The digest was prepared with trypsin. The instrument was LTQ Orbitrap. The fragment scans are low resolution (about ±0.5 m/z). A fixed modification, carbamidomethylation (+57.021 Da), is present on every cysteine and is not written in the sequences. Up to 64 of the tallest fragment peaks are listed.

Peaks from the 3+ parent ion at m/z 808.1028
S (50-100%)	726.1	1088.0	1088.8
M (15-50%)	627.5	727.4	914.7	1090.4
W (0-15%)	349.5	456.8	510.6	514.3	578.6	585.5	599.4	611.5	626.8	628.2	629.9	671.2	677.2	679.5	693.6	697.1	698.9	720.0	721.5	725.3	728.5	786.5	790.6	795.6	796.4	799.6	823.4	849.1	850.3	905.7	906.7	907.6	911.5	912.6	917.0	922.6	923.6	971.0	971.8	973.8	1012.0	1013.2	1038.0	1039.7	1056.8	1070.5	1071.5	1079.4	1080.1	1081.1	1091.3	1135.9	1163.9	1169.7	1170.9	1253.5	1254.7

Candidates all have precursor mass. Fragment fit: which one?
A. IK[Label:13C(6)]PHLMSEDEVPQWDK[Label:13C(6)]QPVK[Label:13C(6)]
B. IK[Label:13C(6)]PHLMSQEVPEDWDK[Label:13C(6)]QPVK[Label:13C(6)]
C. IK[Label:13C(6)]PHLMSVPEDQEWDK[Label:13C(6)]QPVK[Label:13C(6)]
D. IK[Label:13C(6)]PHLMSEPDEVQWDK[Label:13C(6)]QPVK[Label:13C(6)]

Candidate B. Looking at matched b and y ions, we get 14 for A, 22 for B, 18 for C and 14 for D.

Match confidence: confident, 99%
Assignments:
912.6	y7
1253.5	y10
627.5	y10++
914.7	y15++
971.0	y16++
1039.7	y17++
1088.0	y18++
1070.5	b9
1169.7	b10
906.7	b15++
1071.5	b9 isotope
1170.9	b10 isotope
1254.7	y10 isotope